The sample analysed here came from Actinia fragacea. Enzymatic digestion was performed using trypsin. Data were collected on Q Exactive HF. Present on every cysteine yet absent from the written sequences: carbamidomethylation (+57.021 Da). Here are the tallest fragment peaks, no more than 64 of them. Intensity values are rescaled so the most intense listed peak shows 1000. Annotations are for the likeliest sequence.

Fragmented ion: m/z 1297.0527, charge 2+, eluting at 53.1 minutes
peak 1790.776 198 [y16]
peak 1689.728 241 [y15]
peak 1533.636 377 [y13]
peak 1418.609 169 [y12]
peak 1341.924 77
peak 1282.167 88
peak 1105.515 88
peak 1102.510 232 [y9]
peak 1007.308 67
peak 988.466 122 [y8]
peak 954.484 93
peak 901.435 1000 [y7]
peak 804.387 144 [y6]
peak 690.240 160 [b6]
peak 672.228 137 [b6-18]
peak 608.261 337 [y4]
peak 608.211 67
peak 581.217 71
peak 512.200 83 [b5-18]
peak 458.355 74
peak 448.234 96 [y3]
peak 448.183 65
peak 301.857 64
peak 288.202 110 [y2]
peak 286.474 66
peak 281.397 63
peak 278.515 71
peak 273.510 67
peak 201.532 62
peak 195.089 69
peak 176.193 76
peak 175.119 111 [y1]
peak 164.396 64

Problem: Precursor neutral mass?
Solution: 2592.091 Da, which is the difference m/z − 1.00728 multiplied by 2.

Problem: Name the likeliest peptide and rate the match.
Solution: ELDDGCITGVDSNDNSPPVCCLR
Conf.: near certain